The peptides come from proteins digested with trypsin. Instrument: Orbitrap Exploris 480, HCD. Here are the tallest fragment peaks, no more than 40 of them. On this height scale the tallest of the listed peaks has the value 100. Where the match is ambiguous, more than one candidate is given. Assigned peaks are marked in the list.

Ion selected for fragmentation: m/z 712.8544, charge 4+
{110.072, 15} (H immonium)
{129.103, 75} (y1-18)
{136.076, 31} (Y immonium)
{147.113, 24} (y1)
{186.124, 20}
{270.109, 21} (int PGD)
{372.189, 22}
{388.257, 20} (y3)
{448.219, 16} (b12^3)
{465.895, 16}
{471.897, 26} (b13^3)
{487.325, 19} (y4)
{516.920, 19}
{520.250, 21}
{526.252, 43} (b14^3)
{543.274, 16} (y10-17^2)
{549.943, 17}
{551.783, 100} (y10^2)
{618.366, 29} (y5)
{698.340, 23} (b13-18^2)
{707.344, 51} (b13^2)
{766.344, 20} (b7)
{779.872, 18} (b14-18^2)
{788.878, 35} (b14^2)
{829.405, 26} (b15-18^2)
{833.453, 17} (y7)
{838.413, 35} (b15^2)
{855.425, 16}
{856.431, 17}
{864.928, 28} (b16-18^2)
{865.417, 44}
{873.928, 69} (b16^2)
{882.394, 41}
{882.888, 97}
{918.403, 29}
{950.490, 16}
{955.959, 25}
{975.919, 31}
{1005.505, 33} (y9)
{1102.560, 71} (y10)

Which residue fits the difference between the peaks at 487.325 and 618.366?
Observed 131.041, residue mass 131.040, matched to methionine (M).

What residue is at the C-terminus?
Lysine, symbol K.

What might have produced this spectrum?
{"EAEHGEIVKPDHAYVAPGDSQMVLQK": "almost certain, 99%"}

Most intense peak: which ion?
The peak at m/z 551.783 belongs to y10^2, i.e. the last 10 residues (PGDSQMVLQK), charge 2+.